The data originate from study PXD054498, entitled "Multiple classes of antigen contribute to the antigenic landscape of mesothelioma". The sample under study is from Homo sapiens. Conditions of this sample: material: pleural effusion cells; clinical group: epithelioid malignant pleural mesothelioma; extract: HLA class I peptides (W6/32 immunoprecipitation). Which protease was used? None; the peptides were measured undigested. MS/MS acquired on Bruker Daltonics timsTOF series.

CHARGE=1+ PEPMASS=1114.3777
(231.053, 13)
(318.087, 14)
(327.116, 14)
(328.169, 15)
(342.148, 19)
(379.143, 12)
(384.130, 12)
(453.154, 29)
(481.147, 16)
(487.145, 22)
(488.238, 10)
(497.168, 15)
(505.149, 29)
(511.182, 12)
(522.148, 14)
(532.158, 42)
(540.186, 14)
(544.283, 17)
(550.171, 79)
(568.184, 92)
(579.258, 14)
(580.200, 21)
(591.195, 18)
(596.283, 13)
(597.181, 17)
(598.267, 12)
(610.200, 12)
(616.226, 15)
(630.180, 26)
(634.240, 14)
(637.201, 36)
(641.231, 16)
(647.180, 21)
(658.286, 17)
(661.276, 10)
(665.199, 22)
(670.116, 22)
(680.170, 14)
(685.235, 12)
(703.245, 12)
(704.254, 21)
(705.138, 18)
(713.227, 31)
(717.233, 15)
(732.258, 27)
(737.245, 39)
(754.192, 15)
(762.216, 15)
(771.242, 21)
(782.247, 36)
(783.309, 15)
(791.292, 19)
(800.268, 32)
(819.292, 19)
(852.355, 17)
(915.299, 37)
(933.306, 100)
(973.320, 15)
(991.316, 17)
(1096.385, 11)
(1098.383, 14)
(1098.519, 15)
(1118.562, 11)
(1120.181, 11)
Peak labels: int SDD (318.087), y3 (384.130), a4 (453.154), b4 (481.147), a5 (540.186), b5-18 (550.171), b5 (568.184), y5-18 (616.226), y5 (634.240), b6-18 (713.227), b7-18 (800.268), b8-18 (915.299), b8 (933.306), parent-18 (1096.385)
First choice: YSDDSYSDY
Probability: 0.99
Also possible: none found
Mods: none
Theoretical neutral mass: 1113.3775 Da
Error: -6.3 ppm
Intensity explained: 35%
Cleavages seen: 4 of 8
Taxon: Homo sapiens
Precursor neutral mass: 1113.370 Da
Order not shown by the fragments: Y1-D4, S7-D8